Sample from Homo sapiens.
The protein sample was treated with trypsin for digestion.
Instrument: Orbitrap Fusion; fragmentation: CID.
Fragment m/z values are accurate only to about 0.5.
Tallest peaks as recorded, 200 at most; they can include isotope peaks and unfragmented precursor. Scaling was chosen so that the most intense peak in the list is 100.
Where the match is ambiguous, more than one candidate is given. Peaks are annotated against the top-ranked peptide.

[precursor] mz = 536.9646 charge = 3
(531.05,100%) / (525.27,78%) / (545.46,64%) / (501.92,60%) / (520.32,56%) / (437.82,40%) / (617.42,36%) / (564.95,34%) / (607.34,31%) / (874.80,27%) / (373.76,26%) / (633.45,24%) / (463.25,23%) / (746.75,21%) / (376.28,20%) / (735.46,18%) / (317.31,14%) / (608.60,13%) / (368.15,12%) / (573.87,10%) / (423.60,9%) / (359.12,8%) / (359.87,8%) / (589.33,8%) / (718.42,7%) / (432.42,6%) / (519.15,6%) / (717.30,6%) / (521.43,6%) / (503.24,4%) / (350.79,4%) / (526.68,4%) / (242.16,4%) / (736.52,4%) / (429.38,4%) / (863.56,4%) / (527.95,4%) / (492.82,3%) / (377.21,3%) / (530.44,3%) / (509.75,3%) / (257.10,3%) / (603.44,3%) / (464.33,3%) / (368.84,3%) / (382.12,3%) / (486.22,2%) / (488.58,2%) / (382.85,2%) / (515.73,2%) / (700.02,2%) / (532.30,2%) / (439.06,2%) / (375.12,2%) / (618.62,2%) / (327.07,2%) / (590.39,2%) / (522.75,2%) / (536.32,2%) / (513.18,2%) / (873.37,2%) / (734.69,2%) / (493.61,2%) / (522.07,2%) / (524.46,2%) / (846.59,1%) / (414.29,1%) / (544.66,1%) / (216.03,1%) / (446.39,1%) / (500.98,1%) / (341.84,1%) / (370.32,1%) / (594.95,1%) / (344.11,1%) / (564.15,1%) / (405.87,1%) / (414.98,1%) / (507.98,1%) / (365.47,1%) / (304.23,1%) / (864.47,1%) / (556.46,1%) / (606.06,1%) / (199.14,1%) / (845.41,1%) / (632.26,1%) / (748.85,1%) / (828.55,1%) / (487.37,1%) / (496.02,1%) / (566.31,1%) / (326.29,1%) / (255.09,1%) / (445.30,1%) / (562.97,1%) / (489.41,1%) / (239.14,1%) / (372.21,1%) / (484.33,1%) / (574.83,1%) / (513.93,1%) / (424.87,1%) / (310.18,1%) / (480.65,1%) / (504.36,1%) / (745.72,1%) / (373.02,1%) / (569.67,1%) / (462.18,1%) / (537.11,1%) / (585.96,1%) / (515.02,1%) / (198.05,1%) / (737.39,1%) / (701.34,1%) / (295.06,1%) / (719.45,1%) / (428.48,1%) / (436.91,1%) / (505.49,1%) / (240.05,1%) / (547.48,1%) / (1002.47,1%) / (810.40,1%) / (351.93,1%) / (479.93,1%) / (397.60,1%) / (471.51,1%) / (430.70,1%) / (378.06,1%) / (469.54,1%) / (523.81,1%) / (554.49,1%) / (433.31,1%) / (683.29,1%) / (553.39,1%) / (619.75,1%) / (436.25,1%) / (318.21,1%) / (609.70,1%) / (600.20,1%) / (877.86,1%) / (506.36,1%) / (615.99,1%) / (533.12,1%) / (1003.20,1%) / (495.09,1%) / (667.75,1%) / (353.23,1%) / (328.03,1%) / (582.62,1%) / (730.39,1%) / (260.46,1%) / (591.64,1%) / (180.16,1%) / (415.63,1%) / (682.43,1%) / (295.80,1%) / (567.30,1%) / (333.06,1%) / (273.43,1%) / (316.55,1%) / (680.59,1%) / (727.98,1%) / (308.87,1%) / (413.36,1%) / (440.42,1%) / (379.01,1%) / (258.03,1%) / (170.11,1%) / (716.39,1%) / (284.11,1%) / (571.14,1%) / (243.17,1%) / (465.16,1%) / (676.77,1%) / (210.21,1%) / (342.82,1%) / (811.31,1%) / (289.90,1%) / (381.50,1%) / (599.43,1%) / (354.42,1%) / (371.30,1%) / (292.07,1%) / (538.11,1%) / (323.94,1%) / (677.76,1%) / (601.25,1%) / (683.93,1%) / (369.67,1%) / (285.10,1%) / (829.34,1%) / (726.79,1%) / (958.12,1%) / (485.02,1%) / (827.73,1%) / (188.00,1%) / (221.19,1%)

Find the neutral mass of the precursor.
(m/z − 1.00728) × 3 = 1607.872 Da.

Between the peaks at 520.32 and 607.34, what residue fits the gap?
The step is 87.02; serine (S) has residue mass 87.03 and matches it.

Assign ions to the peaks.
317.31 b4²⁺, 359.12 y1-NH3 or y5-H2O²⁺, 368.15 y5²⁺, 373.76 b5²⁺, 376.28 y1, 377.21 y1+i, 423.60 y6-H2O²⁺ or y6-NH3²⁺, 432.42 y6²⁺, 437.82 b6²⁺, 463.25 y2, 464.33 y2+i, 486.22 b3, 487.37 b3+i, 492.82 b7-H2O²⁺, 501.92 b7²⁺, 503.24 y3-NH3, 504.36 y3-NH3+i, 520.32 y3, 521.43 y3+i, 531.05 precursor-H2O³⁺, 545.46 b8²⁺, 564.95 b9-H2O²⁺, 573.87 b9²⁺, 589.33 y4-H2O, 590.39 y4-H2O+i, 607.34 y4, 608.60 b10-H2O²⁺, 617.42 b10²⁺, 633.45 b4, 735.46 y5, 736.52 y5+i, 863.56 y6, 864.47 y6+i

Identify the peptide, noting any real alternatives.
(tmt)-AANM(ox)LQQSGSK(tmt)
Reliability: 0.99

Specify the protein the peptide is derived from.
ATP-dependent DNA helicase Q1 (RECQL, P46063), residues 627 to 637.

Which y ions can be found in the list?
y1, y2, y3, y4, y5 and y6.

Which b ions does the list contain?
b3, b4, b5, b6, b7, b8, b9 and b10.

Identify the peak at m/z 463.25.
m/z 463.25 is identified as y2, representing the last 2 residues (SK), charge 1+.